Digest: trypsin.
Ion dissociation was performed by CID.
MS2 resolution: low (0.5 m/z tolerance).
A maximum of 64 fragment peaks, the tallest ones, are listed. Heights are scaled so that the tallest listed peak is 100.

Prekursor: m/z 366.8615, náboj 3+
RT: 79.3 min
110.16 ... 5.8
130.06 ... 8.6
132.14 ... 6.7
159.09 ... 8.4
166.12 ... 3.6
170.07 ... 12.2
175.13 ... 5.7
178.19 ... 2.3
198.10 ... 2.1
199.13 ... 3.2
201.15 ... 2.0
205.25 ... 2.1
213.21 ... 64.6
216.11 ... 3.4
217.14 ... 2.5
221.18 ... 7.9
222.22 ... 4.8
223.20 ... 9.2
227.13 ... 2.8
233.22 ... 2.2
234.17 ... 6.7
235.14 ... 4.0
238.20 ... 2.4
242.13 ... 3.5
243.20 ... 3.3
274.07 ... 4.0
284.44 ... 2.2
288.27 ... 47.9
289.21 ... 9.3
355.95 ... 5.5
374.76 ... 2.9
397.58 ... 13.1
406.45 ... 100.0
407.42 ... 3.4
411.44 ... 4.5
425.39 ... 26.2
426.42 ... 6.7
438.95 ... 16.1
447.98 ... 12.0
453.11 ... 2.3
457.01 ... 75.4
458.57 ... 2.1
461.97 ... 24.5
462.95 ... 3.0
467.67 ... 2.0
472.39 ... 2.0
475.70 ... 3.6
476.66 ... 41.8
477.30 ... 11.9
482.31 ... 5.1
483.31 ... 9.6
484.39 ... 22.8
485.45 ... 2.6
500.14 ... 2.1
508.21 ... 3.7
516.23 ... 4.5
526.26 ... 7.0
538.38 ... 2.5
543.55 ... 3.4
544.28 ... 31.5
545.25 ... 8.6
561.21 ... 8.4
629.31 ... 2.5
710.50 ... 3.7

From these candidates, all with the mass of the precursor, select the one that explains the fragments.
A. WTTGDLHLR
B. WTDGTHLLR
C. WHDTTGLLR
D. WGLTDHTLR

It's A: WTTGDLHLR.

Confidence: 99%
Labelled peaks: 110.16 (H immonium) | 159.09 (W immonium) | 175.13 (y1) | 213.21 (y3++) | 288.27 (y2 or b2) | 355.95 (y6++) | 397.58 (y7-H2O++ or b7-H2O++) | 406.45 (y7++ or b7++) | 425.39 (y3) | 426.42 (y3 iso1) | 447.98 (y8-H2O++) | 457.01 (y8++) | 538.38 (y4) | 561.21 (b5) | 710.50 (y6)